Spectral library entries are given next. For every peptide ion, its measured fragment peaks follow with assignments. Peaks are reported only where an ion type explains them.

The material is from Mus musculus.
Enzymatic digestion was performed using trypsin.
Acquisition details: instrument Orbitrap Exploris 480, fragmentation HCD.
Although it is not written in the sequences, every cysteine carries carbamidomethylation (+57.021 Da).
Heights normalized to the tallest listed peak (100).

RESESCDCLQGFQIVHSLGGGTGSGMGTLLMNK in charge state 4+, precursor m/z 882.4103
261.156	55 [y2]
392.197	55 [y3]
502.224	36 [b4]
505.281	41 [y4]
512.678	17 [b8^2]
589.260	19 [b5]
618.369	21 [y5]
661.756	32 [b11^2]
719.407	20 [y6]
749.295	20 [b6]
776.436	100 [y7]
859.433	17 [y18^2]
864.300	68 [b7]
907.478	27 [y8]
964.495	69 [y9]
1017.451	24 [b17^2]
1024.333	91 [b8]
1051.543	34 [y10]
1065.487	24 [b18-NH3^2]
1102.498	23 [b19^2]
1108.548	41 [y11]
1122.574	23 [y23-H2O^2]
1123.056	19 [y23-NH3^2]
1131.559	40 [y23^2]
1137.409	49 [b9]
1159.534	23 [b21^2]
1186.587	17 [y24-H2O^2]
1238.561	18 [b23^2]
1322.511	21 [b11]
1380.672	24 [y15]
Chance of being right: 0.99